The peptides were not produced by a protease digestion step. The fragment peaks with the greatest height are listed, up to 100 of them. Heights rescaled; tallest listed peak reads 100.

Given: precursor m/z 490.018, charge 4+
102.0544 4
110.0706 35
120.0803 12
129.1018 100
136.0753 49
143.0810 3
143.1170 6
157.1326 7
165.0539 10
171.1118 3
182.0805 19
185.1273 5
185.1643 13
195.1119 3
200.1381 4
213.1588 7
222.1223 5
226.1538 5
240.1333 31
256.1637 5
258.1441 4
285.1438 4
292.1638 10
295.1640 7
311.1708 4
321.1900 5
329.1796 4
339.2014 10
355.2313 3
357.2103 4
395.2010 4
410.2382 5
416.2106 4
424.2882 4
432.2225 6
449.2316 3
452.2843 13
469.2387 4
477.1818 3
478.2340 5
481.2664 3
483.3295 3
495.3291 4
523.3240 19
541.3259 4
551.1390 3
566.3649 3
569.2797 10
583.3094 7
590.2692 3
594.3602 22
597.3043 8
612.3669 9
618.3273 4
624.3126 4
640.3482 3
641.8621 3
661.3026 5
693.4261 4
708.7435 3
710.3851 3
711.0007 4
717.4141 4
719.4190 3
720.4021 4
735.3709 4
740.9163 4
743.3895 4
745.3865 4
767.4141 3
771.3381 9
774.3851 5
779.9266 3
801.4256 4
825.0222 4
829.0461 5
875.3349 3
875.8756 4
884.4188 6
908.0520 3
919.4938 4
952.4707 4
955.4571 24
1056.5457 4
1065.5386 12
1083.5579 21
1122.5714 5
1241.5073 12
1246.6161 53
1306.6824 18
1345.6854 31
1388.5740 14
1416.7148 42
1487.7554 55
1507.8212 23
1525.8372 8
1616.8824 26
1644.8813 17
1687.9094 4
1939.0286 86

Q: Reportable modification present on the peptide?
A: No modification to report.

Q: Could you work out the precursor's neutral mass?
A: 1956.043 Da, from (m/z − 1.00728) × 4.

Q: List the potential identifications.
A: {"EKVLAAVYKALSDHHIY": "high"}

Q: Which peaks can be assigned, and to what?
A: 102.0544 a1, 110.0706 immonium H, 136.0753 immonium Y, 143.0810 AA internal, 143.1170 AV-28 internal, 157.1326 LA-28 internal, 171.1118 AV internal, 182.0805 y1, 185.1273 LA internal, 185.1643 VL-28 internal, 200.1381 KA internal, 213.1588 VL internal, 240.1333 b2-18, 256.1637 LAA internal, 258.1441 b2, 285.1438 y4^2, 292.1638 YK internal, 295.1640 y2, 339.2014 b3-18, 355.2313 VLAA internal, 357.2103 b3, 416.2106 y10^3, 432.2225 y3, 449.2316 y11^3, 452.2843 b4-18, 477.1818 SDHH internal, 478.2340 y8^2, 523.3240 b5-18, 541.3259 b5, 569.2797 y4, 594.3602 b6-18, 612.3669 b6, 693.4261 b7-18, 735.3709 y13-18^2, 771.3381 y6, 884.4188 y7, 955.4571 y8, 1065.5386 y9-18, 1083.5579 y9, 1246.6161 y10, 1345.6854 y11, 1416.7148 y12, 1487.7554 y13, 1507.8212 b14-18, 1525.8372 b14, 1644.8813 b15-18

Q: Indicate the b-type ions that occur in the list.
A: b2, b3, b5, b6 and b14.